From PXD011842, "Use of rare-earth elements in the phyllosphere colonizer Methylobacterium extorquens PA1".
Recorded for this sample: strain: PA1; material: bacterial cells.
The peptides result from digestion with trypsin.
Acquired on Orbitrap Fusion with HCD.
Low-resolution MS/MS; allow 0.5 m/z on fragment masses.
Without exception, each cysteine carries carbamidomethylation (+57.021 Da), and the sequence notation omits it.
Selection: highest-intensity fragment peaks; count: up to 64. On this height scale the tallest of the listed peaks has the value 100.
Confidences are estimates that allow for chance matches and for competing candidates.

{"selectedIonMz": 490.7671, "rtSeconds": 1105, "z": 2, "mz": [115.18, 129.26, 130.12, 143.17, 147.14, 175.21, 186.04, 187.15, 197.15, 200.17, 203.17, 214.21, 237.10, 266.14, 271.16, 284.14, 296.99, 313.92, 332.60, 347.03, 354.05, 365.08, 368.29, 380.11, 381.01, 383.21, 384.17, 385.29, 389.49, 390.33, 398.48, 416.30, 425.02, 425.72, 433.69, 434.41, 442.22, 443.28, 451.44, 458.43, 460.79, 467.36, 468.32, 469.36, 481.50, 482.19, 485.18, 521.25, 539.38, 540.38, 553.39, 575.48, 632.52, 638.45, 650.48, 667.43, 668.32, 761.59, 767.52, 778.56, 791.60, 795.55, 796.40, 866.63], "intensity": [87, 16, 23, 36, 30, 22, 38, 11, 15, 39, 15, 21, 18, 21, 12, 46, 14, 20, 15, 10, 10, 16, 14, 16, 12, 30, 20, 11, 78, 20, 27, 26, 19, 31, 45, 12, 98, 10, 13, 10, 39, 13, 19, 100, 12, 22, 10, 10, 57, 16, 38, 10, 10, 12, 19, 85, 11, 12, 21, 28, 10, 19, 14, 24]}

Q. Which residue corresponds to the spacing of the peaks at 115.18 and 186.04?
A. Between the peaks lies a gap of 70.86, matching alanine (A), for which the residue mass is 71.04.

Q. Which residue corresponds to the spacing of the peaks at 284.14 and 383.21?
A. The difference is 99.07, which corresponds to valine (V), residue mass 99.07.

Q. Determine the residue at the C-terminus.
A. Lysine (K)

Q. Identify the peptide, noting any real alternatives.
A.
* [Carbamyl]-AAQNGIVHK, highly likely, 85%

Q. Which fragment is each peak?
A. y1 (147.14); y2 (284.14); y3 (383.21); y5 (553.39); y6 (667.43); y7 (795.55); y7 2+ (398.48); y8 (866.63); y8 2+ (433.69); b1 (115.18); b2 (186.04); b5 (485.18); y1-NH3 (130.12); y2-H2O (266.14); y6 iso1 (668.32)

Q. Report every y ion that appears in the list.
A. y1, y2, y3, y5, y6, y7 and y8.

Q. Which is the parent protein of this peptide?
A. Small ribosomal subunit protein bS20 (rpsT, A9W9L9), residues 61 to 69.

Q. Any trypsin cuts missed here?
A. No.

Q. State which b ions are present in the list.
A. b1, b2 and b5.